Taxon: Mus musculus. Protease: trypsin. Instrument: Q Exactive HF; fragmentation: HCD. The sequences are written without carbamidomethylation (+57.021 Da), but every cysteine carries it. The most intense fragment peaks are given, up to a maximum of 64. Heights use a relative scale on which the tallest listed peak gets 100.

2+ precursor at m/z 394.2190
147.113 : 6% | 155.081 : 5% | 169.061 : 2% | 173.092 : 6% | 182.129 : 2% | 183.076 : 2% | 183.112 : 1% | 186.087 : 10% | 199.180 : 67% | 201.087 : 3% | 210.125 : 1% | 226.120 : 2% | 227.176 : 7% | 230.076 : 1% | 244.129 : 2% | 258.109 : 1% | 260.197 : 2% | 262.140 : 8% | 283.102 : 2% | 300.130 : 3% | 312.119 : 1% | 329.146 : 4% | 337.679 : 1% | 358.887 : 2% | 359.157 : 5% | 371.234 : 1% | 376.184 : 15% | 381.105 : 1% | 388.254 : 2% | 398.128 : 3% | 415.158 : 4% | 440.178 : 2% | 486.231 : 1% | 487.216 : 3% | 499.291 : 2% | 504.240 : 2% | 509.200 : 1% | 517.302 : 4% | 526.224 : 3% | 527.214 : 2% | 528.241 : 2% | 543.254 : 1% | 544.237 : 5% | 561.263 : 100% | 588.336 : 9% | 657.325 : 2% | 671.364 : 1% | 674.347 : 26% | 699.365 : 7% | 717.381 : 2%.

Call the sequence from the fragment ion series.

The precursor is at m/z 394.2190, its charge is 2+, and its neutral mass is 786.423 Da.

y ladder, read from the C-terminal end, beginning with water plus a proton (19.018):
y1 147.113: +128.095 = K
y2 262.140: +115.027 = D
y3 376.184: +114.044 = N
y4 504.240: +128.056 = Q
y5 561.263: +57.023 = G
y6 674.347: +113.084 = L/I
From the end of the y ladder to the whole peptide (MH+): 113.08 = L/I

We match the spectrum to LIGQNDK, calculated mass 786.424 Da. Caveat: nothing in these steps tells L from I.

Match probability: 99%
Peak assignments: 147.113 [y1], 262.140 [y2], 376.184 [y3], 504.240 [y4], 561.263 [y5], 674.347 [y6], 337.679 [y6²⁺], 227.176 [b2], 244.129 [y2-H2O], 359.157 [y3-NH3], 486.231 [y4-H2O], 487.216 [y4-NH3], 543.254 [y5-H2O], 544.237 [y5-NH3], 657.325 [y6-NH3], 199.180 [a2], 186.087 [internal GQ], 230.076 [internal ND], 300.130 [internal GQN], 415.158 [internal GQND]